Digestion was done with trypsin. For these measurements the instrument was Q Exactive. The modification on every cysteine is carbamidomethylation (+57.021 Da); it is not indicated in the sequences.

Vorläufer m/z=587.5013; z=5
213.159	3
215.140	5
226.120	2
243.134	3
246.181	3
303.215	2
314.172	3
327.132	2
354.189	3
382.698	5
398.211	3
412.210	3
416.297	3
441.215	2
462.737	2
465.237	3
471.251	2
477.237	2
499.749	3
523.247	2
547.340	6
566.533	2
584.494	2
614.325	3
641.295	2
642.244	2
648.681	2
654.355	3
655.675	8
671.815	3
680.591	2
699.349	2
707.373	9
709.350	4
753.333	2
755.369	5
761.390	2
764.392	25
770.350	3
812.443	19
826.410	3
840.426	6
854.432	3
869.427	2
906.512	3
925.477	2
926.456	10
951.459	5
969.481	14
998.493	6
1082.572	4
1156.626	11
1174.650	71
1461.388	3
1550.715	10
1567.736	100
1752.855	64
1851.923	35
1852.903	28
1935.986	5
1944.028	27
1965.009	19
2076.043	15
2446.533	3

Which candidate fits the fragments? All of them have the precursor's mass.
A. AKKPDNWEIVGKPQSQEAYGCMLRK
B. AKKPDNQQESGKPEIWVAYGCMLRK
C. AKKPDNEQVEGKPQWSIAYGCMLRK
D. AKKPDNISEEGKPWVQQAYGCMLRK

A fits best. b and y ions matched: 22 for A, 12 for B, 12 for C and 13 for D.

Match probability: 99%
Annotated peaks:
303.215	y2
416.297	y3
547.340	y4
707.373	y5
354.189	y5 2+
764.392	y6
382.698	y6 2+
998.493	y8
499.749	y8 2+
671.815	y11 2+
1567.736	y13
523.247	y13 3+
1752.855	y15
1851.923	y16
926.456	y16 2+
1965.009	y17
655.675	y17 3+
869.427	y22 3+
654.355	b6
969.481	b8
1082.572	b9
1935.986	b17
1550.715	y13-NH3
2076.043	y18-H2O
412.210	b7-NH3 2+
951.459	b8-H2O
213.159	IV internal
215.140	EI-CO internal
226.120	PQ internal
243.134	EI internal
327.132	PDN internal